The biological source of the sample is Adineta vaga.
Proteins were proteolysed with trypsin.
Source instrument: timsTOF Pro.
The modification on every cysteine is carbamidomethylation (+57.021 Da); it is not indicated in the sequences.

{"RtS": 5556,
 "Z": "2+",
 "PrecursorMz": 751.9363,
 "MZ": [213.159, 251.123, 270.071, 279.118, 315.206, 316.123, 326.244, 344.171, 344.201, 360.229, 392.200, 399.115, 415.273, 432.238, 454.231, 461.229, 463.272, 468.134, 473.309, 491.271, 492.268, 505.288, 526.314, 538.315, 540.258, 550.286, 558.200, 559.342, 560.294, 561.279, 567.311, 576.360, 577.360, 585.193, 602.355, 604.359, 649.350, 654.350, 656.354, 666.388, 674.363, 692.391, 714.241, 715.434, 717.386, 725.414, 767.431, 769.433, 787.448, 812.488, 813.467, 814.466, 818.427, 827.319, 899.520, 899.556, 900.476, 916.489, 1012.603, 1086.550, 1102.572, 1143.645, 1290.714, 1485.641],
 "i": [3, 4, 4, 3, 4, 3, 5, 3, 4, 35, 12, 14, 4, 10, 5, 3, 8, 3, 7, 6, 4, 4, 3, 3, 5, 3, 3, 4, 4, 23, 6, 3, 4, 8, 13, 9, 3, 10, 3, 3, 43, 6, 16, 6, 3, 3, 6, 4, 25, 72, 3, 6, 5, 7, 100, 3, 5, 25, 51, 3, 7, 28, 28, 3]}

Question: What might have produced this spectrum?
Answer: {"VLFMLSPIENLVK": "99%"}

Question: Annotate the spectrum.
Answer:
  213.159 b2
  251.123 FM-CO internal
  279.118 FM internal
  360.229 b3
  392.200 LFM internal
  454.231 PIEN internal
  463.272 a4
  473.309 y4
  491.271 b4
  505.288 LFML internal
  567.311 PIENL internal
  576.360 a5
  602.355 y5
  604.359 b5
  666.388 PIENLV internal
  715.434 y6
  812.488 y7
  899.520 y8
  1012.603 y9
  1143.645 y10
  1290.714 y11

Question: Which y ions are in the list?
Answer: y4, y5, y6, y7, y8, y9, y10 and y11.

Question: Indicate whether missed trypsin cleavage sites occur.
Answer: Zero missed sites.

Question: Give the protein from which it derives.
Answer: UDENN domain-containing protein (EDS130_LOCUS39862, A0A815Q281, Adineta ricciae), residues 190 to 202 (other genes whose proteins hold it: 8).

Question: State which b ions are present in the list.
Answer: b2, b3, b4 and b5.